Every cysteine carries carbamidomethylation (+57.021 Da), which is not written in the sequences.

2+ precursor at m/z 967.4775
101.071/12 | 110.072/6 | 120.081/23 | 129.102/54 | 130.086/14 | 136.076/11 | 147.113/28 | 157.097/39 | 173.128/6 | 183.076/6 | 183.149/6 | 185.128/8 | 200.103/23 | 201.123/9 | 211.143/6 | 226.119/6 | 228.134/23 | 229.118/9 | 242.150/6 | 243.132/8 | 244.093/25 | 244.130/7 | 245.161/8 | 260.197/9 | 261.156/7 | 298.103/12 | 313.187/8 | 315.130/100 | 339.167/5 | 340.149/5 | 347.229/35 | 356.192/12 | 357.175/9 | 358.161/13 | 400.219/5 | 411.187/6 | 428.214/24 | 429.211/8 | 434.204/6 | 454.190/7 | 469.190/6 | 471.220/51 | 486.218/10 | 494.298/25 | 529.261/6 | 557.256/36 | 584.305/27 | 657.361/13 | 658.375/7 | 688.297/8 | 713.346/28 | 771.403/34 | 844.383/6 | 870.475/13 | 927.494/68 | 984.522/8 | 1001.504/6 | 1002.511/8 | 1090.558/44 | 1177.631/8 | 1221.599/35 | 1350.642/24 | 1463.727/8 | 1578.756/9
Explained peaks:
y1 +K	147.113
y2 +I	260.197
y3 +S	347.229
y4 +F	494.298
y5 +Y	657.361
y6 +N	771.403
y7 +V	870.475
y8 +G	927.494
y9 +Y	1090.558
y10 +M	1221.599
y11 +E	1350.642
y12 +L	1463.727
y13 +D	1578.756
b1 +[Carbamyl]-I	157.097
b2 +A	228.134
b3 +Q	356.192
b4 +D	471.220
b5 +L	584.305
b6 +E	713.346
b7 +M	844.383
y1-NH3	130.086
b3-NH3	339.167
b4-NH3	454.190
a1	129.102
SI-CO internal	173.128
AQ internal	200.103
SI internal	201.123
DL internal	229.118
LE internal	243.132
QD internal	244.093
AQD internal	315.130
DLE-H2O internal	340.149
QDL internal	357.175
DLE internal	358.161
AQDL internal	428.214
YGVN internal	434.204
QDLE internal	486.218
imm Q	101.071
imm F	120.081
imm Y	136.076
Leading candidate: [Carbamyl]-IAQDLEMYGVNYFSIK, 99%
Formula: C88H132N20O27S
From protein: Moesin (MSN, P26038)
Taxon: Homo sapiens
Neutral mass: 1932.940 Da
Residues whose order the peaks leave open: none

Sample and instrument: The sample is from Homo sapiens. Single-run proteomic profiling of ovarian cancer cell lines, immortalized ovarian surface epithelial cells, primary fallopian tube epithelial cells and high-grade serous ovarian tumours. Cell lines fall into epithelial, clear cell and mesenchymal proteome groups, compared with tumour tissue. Sample conditions: material: cell line; strain: SNU119. The digesting enzyme was trypsin. Peptide fragmentation: HCD.